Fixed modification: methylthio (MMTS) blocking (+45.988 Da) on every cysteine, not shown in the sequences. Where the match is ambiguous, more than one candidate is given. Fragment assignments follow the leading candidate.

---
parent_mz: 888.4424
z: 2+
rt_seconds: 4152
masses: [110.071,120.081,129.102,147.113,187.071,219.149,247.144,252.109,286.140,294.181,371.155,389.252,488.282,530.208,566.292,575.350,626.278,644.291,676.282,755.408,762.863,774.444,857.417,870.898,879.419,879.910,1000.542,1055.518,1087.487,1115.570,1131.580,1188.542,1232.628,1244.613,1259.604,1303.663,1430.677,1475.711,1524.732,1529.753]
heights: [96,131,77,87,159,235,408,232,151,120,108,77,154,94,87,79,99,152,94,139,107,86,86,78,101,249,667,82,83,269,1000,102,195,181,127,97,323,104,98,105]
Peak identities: 389.252: y3, 575.350: y5, 774.444: y7, 1000.542: y9, 1115.570: y10, 1244.613: y11, 1430.677: y13, 1529.753: y14, 247.144: b2, 219.149: a2, 286.140: int VGE, 120.081: imm. F
Peptide candidates: {"VFVGEEDPEAQSVTLR": "99%"}
Elemental formula: C77H122N20O28 | Calculated mass: 1774.8737 Da | Error: -2.0 ppm | Share of listed intensity explained: 39% | Taxon: Rattus norvegicus | Residues whose order the peaks leave open: V1-F2, G4-E5, P8-E9, A10-Q11, S12-V13, T14-R16

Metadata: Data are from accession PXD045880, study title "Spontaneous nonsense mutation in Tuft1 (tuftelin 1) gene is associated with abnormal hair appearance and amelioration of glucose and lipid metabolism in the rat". Sample source (organism): Rattus norvegicus. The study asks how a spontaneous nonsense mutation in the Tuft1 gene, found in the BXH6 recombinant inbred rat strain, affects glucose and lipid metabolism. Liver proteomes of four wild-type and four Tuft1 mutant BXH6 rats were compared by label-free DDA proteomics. The sample: strain: BXH6 recombinant inbred; material: liver; genotype: wild type. The digestion used trypsin. Acquisition: HCD on Orbitrap Exploris 480.